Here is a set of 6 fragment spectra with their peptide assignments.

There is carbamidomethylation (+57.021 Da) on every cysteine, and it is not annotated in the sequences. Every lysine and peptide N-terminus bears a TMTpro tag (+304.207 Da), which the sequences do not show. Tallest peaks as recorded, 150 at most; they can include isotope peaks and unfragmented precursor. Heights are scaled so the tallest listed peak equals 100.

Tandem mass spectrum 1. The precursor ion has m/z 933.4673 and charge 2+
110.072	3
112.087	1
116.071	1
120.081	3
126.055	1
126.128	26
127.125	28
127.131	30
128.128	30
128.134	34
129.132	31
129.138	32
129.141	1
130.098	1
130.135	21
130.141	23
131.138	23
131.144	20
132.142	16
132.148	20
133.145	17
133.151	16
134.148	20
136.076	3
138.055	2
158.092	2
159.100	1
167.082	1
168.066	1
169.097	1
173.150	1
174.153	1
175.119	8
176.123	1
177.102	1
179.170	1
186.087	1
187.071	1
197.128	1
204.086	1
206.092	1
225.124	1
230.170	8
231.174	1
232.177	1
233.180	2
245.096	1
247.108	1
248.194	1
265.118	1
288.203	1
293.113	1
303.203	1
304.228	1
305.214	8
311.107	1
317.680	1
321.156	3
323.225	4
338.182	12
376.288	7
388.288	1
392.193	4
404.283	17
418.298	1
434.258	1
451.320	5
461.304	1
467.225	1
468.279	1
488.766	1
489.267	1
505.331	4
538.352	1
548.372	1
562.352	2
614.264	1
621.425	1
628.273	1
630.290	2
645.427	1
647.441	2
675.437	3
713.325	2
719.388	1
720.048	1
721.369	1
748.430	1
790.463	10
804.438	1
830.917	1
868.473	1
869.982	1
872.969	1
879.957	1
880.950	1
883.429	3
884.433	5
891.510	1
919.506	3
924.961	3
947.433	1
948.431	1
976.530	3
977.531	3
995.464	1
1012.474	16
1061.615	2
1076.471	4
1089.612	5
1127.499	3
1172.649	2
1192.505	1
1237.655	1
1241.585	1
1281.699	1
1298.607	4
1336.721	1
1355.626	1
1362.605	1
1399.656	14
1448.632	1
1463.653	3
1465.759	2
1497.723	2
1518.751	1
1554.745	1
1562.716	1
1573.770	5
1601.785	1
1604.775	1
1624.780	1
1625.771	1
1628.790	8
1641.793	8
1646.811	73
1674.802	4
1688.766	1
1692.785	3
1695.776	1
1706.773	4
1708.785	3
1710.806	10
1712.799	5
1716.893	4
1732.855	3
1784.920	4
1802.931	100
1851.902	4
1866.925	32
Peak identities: 112.087 immonium R-17, 126.128 reporter, 127.125 reporter, 127.131 reporter, 128.128 reporter, 128.134 reporter, 129.132 reporter, 129.138 reporter, 129.141 reporter, 130.135 reporter, 130.141 reporter, 131.138 reporter, 131.144 reporter, 132.142 reporter, 132.148 reporter, 133.145 reporter, 133.151 reporter, 134.148 reporter, 136.076 immonium Y, 158.092 y1-17, 175.119 y1, 176.123 y1 isotope, 305.214 intact tag, 321.156 y2-17, 338.182 y2, 376.288 a1, 404.283 b1, 467.225 y3, 505.331 b2, 562.352 b3, 630.290 y4, 647.441 a4, 675.437 b4, 713.325 y5-64, 790.463 b5, 883.429 y7-64, 891.510 a6, 919.506 b6, 924.961 parent-17^2, 947.433 y7, 976.530 b7, 977.531 b7 isotope, 1012.474 y8-64, 1061.615 a8, 1076.471 y8, 1089.612 b8, 1127.499 y9-64, 1172.649 b9-64
Possible sequences: {"VTGLDEGLM[Oxidation]YEYR": "near certain, 99%"}

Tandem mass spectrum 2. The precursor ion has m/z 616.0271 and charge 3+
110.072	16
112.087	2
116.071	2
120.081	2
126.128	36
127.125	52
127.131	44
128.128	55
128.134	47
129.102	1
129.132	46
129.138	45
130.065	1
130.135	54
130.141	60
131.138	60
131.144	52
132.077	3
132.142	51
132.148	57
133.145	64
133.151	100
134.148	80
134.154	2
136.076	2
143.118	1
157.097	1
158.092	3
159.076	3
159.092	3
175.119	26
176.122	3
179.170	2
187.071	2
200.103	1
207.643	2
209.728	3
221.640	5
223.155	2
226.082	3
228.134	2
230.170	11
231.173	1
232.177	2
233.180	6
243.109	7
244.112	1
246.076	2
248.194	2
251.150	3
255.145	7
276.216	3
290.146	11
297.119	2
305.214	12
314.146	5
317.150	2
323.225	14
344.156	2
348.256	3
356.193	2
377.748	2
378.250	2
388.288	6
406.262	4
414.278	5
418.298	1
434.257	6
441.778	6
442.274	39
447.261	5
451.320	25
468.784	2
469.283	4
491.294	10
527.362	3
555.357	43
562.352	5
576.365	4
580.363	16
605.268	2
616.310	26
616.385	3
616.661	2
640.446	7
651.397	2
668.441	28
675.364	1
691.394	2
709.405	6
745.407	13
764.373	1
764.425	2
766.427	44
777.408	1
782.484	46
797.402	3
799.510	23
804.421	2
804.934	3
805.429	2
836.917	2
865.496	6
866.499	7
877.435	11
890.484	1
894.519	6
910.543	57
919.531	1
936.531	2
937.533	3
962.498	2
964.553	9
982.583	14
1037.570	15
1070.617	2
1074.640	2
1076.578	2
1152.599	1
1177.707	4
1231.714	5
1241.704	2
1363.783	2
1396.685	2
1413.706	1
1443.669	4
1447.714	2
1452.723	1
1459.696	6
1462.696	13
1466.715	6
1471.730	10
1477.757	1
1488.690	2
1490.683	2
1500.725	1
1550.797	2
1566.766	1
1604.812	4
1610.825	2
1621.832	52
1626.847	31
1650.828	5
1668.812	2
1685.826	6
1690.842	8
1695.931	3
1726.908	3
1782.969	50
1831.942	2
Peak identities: 110.072 immonium H, 126.128 reporter, 127.125 reporter, 127.131 reporter, 128.128 reporter, 128.134 reporter, 129.102 int(VG-28), 129.132 reporter, 129.138 reporter, 130.135 reporter, 130.141 reporter, 131.138 reporter, 131.144 reporter, 132.142 reporter, 132.148 reporter, 133.145 reporter, 133.151 reporter, 134.148 reporter, 134.154 reporter, 157.097 int(VG), 159.076 int(GE-28), 187.071 int(GE), 200.103 int(QA), 221.640 b1^2, 228.134 int(LN), 243.109 int(NQ), 244.112 int(NQ) isotope, 305.214 intact tag, 314.146 int(NQA), 356.193 int(LNQ), 414.278 a1, 442.274 b1, 447.261 b5-17^2, 451.320 y1, 491.294 b6^2, 527.362 a2, 555.357 b2, 562.352 y2-18, 580.363 y2, 640.446 a3, 668.441 b3, 691.394 y3-18, 709.405 y3, 766.427 y4, 782.484 b4, 865.496 y5, 910.543 b5, 936.531 y6, 937.533 y6 isotope, 964.553 b6-17
Possible sequences: {"HLLNQAVGEEK": "near certain, 99%"}

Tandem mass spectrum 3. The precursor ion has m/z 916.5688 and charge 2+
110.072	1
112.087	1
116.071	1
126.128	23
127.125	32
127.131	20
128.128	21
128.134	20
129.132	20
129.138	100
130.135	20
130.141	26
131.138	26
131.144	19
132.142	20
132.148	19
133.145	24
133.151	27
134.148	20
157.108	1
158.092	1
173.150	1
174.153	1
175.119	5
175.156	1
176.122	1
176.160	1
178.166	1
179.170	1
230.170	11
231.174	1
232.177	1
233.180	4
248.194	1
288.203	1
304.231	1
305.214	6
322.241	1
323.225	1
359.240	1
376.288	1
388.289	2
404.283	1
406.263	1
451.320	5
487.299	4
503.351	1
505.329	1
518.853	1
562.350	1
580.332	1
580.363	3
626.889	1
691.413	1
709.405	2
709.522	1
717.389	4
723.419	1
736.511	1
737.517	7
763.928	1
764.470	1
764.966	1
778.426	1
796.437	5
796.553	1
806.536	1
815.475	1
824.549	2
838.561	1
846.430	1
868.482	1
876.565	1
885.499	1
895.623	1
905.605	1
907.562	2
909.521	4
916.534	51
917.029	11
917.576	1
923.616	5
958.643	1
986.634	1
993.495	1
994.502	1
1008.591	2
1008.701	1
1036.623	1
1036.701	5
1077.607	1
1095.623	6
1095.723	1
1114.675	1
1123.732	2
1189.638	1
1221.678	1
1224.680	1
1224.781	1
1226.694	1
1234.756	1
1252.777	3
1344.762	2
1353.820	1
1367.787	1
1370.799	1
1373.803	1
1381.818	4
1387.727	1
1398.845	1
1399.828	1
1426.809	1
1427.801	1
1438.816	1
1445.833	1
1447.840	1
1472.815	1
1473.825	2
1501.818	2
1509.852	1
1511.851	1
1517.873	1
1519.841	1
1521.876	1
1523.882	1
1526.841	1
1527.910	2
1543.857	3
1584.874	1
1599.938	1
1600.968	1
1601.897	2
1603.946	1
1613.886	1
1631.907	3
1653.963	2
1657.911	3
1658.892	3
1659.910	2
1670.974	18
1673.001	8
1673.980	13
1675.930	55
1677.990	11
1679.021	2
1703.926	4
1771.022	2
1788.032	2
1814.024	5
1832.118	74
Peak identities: 126.128 reporter, 127.125 reporter, 127.131 reporter, 128.128 reporter, 128.134 reporter, 129.132 reporter, 129.138 reporter, 130.135 reporter, 130.141 reporter, 131.138 reporter, 131.144 reporter, 132.142 reporter, 132.148 reporter, 133.145 reporter, 133.151 reporter, 134.148 reporter, 305.214 intact tag, 451.320 y1, 518.853 b4^2, 562.350 y2-18, 580.363 y2, 626.889 b6^2, 691.413 b7^2, 709.405 y3, 709.522 a1, 737.517 b1, 778.426 y4-18, 796.437 y4, 796.553 a2, 806.536 b2-18, 824.549 b2, 895.623 a3, 905.605 b3-18, 907.562 parent-18^2, 909.521 y5, 923.616 b3, 1008.591 y6, 1008.701 a4, 1036.701 b4, 1077.607 y7-18, 1095.623 y7, 1123.732 b5, 1224.781 a6, 1234.756 b6-18, 1252.777 b6, 1353.820 a7, 1381.818 b7
Possible sequences: {"KSVLSEEK": "near certain, 99%"}

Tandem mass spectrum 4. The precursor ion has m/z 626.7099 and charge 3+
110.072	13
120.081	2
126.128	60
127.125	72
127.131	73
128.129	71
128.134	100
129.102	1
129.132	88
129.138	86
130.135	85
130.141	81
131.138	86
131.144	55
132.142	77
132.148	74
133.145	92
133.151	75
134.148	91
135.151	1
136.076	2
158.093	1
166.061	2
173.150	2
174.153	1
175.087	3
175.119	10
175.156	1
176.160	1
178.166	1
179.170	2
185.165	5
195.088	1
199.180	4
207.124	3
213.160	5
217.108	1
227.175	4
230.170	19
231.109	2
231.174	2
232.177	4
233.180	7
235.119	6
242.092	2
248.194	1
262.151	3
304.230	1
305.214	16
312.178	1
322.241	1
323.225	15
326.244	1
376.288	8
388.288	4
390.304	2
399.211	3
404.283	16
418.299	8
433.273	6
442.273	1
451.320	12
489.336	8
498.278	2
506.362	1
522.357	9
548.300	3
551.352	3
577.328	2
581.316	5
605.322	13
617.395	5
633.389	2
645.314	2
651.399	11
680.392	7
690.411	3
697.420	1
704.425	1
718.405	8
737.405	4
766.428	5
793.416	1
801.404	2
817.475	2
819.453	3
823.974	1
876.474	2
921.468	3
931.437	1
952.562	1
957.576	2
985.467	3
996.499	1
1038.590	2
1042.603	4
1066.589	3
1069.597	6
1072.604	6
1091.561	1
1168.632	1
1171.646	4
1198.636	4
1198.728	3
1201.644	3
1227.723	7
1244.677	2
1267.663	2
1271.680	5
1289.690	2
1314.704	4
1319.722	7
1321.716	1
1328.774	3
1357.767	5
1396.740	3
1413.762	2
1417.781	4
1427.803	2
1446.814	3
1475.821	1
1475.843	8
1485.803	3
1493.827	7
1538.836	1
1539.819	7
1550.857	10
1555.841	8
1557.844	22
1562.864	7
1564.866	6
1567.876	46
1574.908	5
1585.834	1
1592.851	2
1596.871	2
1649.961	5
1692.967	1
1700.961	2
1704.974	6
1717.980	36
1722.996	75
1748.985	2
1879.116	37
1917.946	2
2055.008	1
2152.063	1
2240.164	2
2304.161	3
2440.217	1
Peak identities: 120.081 immonium F, 126.128 reporter, 127.125 reporter, 127.131 reporter, 128.129 reporter, 128.134 reporter, 129.132 reporter, 129.138 reporter, 130.135 reporter, 130.141 reporter, 131.138 reporter, 131.144 reporter, 132.142 reporter, 132.148 reporter, 133.145 reporter, 133.151 reporter, 134.148 reporter, 135.151 reporter, 305.214 intact tag, 376.288 a1, 404.283 b1, 451.320 y1, 522.357 y2, 551.352 b2, 633.389 y3-18, 651.399 y3, 680.392 b3, 766.428 y4, 1198.728 y5, 1227.723 b5, 1427.803 b7
Possible sequences: {"VFEKDEAK": "very likely, 90%"}

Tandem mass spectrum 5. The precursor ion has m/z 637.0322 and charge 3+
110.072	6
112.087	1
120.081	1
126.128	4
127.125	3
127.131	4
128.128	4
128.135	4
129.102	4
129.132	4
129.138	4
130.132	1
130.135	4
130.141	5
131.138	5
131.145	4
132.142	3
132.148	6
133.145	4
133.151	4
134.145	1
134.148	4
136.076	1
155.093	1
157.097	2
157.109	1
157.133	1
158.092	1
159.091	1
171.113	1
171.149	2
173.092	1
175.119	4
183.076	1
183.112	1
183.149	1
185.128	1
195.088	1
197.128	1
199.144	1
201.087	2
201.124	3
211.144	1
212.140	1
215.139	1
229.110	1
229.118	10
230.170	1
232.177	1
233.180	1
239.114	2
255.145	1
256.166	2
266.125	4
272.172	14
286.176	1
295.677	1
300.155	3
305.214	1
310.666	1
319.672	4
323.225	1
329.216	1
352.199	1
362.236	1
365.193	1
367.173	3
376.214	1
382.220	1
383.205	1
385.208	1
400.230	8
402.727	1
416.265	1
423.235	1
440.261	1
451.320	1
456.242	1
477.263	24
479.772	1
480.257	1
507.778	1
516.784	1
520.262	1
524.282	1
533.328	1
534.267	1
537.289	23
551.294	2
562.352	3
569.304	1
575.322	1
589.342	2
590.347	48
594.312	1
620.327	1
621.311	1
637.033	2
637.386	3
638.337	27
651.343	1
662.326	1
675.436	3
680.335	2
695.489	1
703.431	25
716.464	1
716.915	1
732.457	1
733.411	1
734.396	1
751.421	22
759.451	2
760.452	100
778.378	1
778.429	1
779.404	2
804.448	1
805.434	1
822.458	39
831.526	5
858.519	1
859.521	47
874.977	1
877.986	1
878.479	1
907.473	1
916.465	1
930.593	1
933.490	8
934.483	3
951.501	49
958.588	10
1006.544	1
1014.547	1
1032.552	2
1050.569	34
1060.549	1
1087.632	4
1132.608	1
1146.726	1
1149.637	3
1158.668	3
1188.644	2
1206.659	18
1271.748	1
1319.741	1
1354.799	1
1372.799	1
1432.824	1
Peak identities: 110.072 immonium H, 112.087 immonium R-17, 126.128 reporter, 127.125 reporter, 127.131 reporter, 128.128 reporter, 128.135 reporter, 129.102 int(GV-28), 129.132 reporter, 129.138 reporter, 130.132 reporter, 130.135 reporter, 130.141 reporter, 131.138 reporter, 131.145 reporter, 132.142 reporter, 132.148 reporter, 133.145 reporter, 133.151 reporter, 134.145 reporter, 134.148 reporter, 157.097 int(GV), 157.109 y1-18, 157.133 int(AL-28), 158.092 y1-17, 171.113 int(IG), 171.149 int(VV-28), 173.092 int(EA-28), 175.119 y1, 183.076 int(EA-18), 185.128 int(AL), 197.128 int(LT-18), 199.144 int(VV), 201.087 int(EA), 201.124 int(DL-28), 215.139 int(LT), 229.118 int(DL), 239.114 int(TH), 255.145 y2-17, 256.166 int(GVV), 266.125 int(HQ), 272.172 y2, 286.176 int(ALT), 300.155 int(VEA), 305.214 intact tag, 310.666 y5-18^2, 319.672 y5^2, 352.199 int(LTH), 362.236 b1, 367.173 int(THQ), 376.214 y6^2, 382.220 y3-18, 383.205 y3-17, 385.208 int(GVVE), 400.230 y3, 402.727 y7-18^2, 423.235 int(ALTH), 477.263 b2, 480.257 int(LTHQ), 516.784 y9-18^2, 520.262 y4-17, 537.289 y4, 562.352 a3, 575.322 y10^2, 590.347 b3, 620.327 y5-18, 621.311 y5-17, 637.033 parent^3, 675.436 a4, 703.431 b4, 716.915 y13^2, 732.457 a5, 733.411 y6-18, 734.396 y6-17, 751.421 y6, 760.452 b5, 804.448 y7-18, 805.434 y7-17, 822.458 y7, 831.526 a6, 859.521 b6, 930.593 a7, 933.490 y8-18, 951.501 y8, 958.588 b7, 1032.552 y9-18, 1050.569 y9, 1087.632 b8, 1132.608 y10-17, 1149.637 y10, 1158.668 b9, 1188.644 y11-18, 1206.659 y11, 1271.748 b10, 1319.741 y12, 1354.799 b11-18, 1372.799 b11, 1432.824 y13
Possible sequences: {"GDLIGVVEALTHQPR": "near certain, 99%"}

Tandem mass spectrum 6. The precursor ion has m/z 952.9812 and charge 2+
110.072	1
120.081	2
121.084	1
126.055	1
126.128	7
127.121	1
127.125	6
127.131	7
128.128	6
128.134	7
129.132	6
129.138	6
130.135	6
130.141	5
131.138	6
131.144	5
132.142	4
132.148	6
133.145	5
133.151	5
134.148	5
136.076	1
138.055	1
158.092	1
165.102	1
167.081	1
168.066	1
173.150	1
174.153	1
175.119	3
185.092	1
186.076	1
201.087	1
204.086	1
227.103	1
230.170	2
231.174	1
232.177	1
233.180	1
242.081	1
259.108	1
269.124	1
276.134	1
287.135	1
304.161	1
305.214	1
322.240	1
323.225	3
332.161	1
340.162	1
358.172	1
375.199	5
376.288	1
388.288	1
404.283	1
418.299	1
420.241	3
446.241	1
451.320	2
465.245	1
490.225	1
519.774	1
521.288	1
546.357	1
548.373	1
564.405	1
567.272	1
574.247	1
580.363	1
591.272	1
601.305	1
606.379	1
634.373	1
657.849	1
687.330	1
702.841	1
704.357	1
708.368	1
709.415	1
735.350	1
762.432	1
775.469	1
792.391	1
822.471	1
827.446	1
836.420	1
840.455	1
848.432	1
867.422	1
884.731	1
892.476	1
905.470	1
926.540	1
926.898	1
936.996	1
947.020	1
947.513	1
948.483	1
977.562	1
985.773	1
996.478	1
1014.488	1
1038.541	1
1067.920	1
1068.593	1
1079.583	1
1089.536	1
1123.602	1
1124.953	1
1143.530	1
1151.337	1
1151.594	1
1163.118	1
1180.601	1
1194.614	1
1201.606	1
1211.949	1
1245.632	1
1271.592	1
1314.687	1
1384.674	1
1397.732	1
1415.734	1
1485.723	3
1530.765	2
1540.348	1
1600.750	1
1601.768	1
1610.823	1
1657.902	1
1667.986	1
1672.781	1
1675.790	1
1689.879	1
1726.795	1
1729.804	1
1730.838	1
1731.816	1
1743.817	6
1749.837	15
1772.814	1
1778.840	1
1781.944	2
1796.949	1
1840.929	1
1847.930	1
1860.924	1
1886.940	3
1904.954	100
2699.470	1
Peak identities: 120.081 immonium F, 121.084 immonium F isotope, 126.128 reporter, 127.121 reporter, 127.125 reporter, 127.131 reporter, 128.128 reporter, 128.134 reporter, 129.132 reporter, 129.138 reporter, 130.135 reporter, 130.141 reporter, 131.138 reporter, 131.144 reporter, 132.142 reporter, 132.148 reporter, 133.145 reporter, 133.151 reporter, 134.148 reporter, 136.076 immonium Y, 158.092 y1-17, 175.119 y1, 287.135 y2-17, 304.161 y2, 305.214 intact tag, 358.172 y3-17, 375.199 y3, 420.241 b1, 490.225 y4, 521.288 b2, 574.247 y5-17, 591.272 y5, 606.379 a3, 634.373 b3, 687.330 y6-17, 704.357 y6, 762.432 b4, 867.422 y7, 996.478 y8-18, 1014.488 y8, 1038.541 b6, 1143.530 y9, 1201.606 b7, 1271.592 y10, 1314.687 b8, 1384.674 y11, 1397.732 b9-18, 1415.734 b9, 1485.723 y12, 1530.765 b10, 1730.838 b12, 1904.954 parent
Possible sequences: {"DTLQEFYLTDAER": "near certain, 99%"}

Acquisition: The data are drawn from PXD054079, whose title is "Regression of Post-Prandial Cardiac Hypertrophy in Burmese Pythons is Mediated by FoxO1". The sample was obtained from Python bivittatus. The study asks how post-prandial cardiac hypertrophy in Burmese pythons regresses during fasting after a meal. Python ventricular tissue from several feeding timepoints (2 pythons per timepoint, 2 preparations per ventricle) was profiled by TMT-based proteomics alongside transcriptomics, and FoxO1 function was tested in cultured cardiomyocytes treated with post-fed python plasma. The proteins were cleaved with trypsin. Instrument: Q Exactive HF-X. Fragment peaks have been charge-reduced to 1+ wherever their charge could be determined.